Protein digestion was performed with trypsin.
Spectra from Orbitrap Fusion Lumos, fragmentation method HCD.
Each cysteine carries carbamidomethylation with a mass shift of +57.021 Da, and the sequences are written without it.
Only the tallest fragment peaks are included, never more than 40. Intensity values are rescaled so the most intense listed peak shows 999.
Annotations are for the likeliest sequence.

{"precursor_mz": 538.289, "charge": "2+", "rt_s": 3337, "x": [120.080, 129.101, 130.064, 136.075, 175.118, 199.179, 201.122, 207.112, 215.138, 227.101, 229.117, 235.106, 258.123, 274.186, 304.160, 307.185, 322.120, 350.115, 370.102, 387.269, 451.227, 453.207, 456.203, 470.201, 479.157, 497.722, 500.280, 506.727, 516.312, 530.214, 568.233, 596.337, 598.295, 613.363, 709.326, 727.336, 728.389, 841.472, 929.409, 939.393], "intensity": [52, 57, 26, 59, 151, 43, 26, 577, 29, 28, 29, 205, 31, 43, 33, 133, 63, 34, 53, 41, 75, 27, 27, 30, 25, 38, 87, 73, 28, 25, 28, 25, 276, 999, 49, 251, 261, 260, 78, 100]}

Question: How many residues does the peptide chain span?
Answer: The peptide is 9 residues long.

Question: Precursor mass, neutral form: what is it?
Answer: Applying (m/z − 1.00728) × 2 yields 1074.563 Da.

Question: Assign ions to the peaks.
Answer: 175.12 -> y1 +R | 387.27 -> y3 +VL | 516.31 -> y4 +E | 613.36 -> y5 +P | 307.19 -> y5 2+ | 728.39 -> y6 +D | 841.47 -> y7 +I | 235.11 -> b2 +SF | 596.34 -> y5-NH3 | 207.11 -> a2 | 201.12 -> int. ID-CO | 227.10 -> int. PE | 229.12 -> int. ID | 120.08 -> imm(F)

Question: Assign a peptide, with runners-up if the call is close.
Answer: SFIDPEVLR - 98%

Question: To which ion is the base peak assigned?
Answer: m/z 613.363 is y5: the last 5 residues (PEVLR), charge 1+.